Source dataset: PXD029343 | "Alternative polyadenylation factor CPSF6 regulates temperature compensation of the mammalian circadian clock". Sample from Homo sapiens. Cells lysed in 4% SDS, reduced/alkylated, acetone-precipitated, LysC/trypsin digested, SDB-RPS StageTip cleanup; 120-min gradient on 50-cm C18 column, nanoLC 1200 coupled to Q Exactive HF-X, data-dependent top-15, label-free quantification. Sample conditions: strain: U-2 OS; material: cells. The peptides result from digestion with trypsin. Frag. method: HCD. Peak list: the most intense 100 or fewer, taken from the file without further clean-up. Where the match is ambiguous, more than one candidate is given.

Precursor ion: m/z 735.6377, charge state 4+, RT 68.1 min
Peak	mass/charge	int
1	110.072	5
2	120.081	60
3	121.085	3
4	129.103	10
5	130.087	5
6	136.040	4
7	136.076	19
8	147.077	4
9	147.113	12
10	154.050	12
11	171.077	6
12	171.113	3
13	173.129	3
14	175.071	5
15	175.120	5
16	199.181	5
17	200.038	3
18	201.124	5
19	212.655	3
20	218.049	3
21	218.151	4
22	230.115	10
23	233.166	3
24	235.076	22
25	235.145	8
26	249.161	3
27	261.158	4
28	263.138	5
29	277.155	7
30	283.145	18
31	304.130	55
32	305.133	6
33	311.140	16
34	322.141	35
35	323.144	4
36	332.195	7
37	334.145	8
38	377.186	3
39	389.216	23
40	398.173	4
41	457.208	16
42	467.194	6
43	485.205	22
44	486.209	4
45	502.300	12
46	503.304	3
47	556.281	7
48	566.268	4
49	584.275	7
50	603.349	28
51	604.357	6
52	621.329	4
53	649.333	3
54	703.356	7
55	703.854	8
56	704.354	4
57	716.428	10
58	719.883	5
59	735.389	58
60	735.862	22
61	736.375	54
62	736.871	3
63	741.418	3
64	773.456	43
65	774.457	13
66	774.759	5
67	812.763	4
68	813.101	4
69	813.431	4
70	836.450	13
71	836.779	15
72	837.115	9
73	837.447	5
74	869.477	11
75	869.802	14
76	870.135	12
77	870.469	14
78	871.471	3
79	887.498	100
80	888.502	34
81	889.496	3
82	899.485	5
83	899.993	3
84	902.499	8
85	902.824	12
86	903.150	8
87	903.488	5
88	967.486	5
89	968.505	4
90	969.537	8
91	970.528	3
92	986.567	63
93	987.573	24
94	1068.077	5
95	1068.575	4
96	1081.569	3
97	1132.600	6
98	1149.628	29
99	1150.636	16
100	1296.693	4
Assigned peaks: 147.113 y(1) +K, 218.151 y(2) +A, 741.418 y(7), 899.485 y(16)++, 1068.077 y(19)++ +SHI, 812.763 y(22)+++ +DSV, 836.450 y(23)+++ +A, 869.477 y(24)+++ +V, 902.499 y(25)+++ +V, 235.076 b(2) +SM(+15.99), 334.145 b(3) +V, 129.103 y(1)-H2O, 130.087 y(1)-NH3, 201.124 y(2)-NH3, 171.077 b(2)-CH4SO, 110.072 H immonium, 813.101 y(22)+++ 13C, 813.431 y(22)+++ 13C2, 836.779 y(23)+++ 13C, 837.115 y(23)+++ 13C2, 837.447 y(23)+++ 13C3, 899.993 y(16)++ 13C, 1068.575 y(19)++ 13C
Sequence: SM(+15.99)VVADSVSHITQHLQHQALHSISVAK
Certainty: fairly high, 90%
Modified residues: oxidation on M2 | Explained intensity: 14% | Protein match: WASH complex subunit 4 (WASHC4, Q2M389) | Position in protein: 494-520 | Organism: Homo sapiens | Neutral mass: 2938.522 Da